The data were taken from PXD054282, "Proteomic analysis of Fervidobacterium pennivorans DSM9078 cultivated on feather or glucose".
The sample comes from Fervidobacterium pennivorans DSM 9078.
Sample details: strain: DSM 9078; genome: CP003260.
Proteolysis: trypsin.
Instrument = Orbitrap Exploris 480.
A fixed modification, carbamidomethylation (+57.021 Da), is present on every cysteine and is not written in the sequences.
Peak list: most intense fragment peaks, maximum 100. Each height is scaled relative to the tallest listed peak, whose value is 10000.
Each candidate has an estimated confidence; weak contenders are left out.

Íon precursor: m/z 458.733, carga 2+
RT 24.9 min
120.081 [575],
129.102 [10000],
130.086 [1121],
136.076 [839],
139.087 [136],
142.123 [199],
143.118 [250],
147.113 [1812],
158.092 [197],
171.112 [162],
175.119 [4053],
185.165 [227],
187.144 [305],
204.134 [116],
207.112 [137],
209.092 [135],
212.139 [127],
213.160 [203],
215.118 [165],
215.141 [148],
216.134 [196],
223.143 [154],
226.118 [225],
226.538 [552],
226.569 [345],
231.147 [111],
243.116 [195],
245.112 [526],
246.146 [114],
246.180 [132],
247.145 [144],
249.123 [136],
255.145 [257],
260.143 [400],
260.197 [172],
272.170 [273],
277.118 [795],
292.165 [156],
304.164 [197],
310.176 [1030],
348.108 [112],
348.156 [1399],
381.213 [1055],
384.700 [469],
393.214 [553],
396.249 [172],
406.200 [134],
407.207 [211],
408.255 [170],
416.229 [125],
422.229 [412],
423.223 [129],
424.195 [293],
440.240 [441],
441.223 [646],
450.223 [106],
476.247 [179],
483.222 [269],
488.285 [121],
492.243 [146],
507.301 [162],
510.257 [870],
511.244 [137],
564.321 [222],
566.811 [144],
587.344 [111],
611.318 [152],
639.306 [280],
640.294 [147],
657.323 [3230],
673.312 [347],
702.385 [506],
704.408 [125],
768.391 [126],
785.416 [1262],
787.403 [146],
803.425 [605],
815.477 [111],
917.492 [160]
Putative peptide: MKFEAYK, 99%
Molecular formula: C43H65N9O11S | Share of listed intensity explained: 60% | Cleavages seen: 6 of 6 | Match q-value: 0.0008 | Source protein: Acyl-CoA hydrolase (Ferpe_0538, H9UAY3) | Neutral mass: 915.451 Da | Order not shown by the fragments: none
Annotated peaks:
147.113  y(1)
310.176  y(2)
381.213  y(3)
510.257  y(4)
657.323  y(5)
785.416  y(6)
393.214  y(6)²⁺
260.143  b(2)
407.207  b(3)
129.102  y(1)-H2O
130.086  y(1)-NH3
292.165  y(2)-H2O
492.243  y(4)-H2O
640.294  y(5)-NH3
768.391  y(6)-NH3
384.700  y(6)-NH3²⁺
243.116  b(2)-NH3
450.223  prec-NH3²⁺
348.156  int(FEA)
476.247  int(KFEA)
120.081  imm F
136.076  imm Y